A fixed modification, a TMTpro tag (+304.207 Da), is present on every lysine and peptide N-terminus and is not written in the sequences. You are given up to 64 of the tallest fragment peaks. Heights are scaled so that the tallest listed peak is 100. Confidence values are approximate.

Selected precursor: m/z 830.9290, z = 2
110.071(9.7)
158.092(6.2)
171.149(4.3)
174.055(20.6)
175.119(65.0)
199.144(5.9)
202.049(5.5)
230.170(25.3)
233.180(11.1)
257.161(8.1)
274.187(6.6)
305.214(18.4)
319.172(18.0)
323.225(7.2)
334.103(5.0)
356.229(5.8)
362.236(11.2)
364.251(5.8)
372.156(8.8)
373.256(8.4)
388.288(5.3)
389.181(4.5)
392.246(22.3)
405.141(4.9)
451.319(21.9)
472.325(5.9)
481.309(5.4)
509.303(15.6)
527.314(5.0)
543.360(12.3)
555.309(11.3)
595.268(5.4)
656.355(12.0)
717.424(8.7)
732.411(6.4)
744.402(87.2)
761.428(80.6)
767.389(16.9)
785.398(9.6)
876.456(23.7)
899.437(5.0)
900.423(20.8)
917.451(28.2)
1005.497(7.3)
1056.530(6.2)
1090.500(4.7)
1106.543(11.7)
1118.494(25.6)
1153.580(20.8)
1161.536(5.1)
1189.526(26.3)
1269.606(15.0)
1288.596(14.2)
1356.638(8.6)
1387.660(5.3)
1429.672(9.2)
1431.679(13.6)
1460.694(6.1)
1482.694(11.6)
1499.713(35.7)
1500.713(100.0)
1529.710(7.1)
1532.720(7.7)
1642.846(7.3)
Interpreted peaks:
mz,ion
158.092,y1-NH3
171.149,int VV-CO
175.119,y1
199.144,int VV
257.161,y2-NH3
274.187,y2
305.214,tag ion
334.103,int DW(diox)
356.229,y3-NH3
364.251,a1
373.256,y3
389.181,int W(diox)AV
392.246,b1
405.141,int DW(diox)A
472.325,y4
527.314,a2
543.360,y5
555.309,b2
656.355,b3
744.402,y6-NH3
761.428,y6
767.389,b4-H2O
785.398,b4
876.456,y7
900.423,b5
1005.497,y8
1090.500,a6
1106.543,y9
1118.494,b6
1161.536,a7
1189.526,b7
1269.606,y10
1288.596,b8
1387.660,b9
Plausible peptides: {"SYTEDW(diox)AVVVR": 0.90}
PTMs: dioxidation on W6 | Elemental formula: C68[13C]7H114N16[15N]2O24 | Intensity explained: 56% | Backbone bonds with an ion: 10 of 10 | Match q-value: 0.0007 | Protein match: Dedicator of cytokinesis protein 7 (Dock7, Q8R1A4) | Residues: 119-129 | Species: Mus musculus | Measured neutral mass: 1659.843 Da | Residues the ladder does not order: none

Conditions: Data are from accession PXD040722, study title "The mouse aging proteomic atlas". Derived from Mus musculus. The enzyme used for digestion was trypsin. The mass spectrometer was Orbitrap Fusion Lumos.